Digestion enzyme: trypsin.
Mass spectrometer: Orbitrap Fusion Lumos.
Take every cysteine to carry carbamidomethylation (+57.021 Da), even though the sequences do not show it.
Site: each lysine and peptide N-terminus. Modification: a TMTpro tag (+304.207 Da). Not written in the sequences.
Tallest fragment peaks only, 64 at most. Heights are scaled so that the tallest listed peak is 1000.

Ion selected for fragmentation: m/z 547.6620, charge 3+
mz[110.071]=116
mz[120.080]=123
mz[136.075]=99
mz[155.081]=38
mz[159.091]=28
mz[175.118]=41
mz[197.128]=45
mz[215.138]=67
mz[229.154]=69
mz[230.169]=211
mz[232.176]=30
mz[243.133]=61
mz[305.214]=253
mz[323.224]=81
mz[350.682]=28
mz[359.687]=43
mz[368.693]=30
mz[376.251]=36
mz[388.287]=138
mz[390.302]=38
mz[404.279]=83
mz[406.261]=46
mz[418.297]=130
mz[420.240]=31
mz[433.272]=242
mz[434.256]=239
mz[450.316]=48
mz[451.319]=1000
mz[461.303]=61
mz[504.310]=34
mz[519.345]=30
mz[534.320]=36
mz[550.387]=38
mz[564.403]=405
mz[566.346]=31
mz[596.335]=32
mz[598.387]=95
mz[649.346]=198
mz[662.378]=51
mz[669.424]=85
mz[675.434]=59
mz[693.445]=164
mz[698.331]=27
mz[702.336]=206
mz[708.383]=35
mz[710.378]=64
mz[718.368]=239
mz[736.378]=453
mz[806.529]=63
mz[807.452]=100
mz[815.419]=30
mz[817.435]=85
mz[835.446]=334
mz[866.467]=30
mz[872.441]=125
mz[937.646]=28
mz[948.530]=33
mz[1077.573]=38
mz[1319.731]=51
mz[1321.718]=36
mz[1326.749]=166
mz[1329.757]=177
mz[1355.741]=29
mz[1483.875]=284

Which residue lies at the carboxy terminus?
Lysine, K.

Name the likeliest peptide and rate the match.
QTDSVLELK
Assignment confidence: 99%

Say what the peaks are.
LE-CO internal	215.14
LE internal	243.13
tag ion	305.21
b1	433.27
y1	451.32
b2	534.32
y2	564.40
b3	649.35
y3-H2O	675.43
y3	693.45
a4	708.38
b4-H2O	718.37
b4	736.38
y4	806.53
a5	807.45
b5-H2O	817.44
b5	835.45
b6	948.53
b7	1077.57

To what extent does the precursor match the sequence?
0.0 ppm, based on a calculated m/z of 547.6620.

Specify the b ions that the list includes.
b1, b2, b3, b4, b5, b6 and b7.

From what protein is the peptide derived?
Conserved oligomeric Golgi complex subunit 3 (Cog3, Q8CI04), residues 31 to 39.

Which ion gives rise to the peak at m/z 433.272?
What appears at m/z 433.272 is b1, namely the first residue (Q), charge 1+.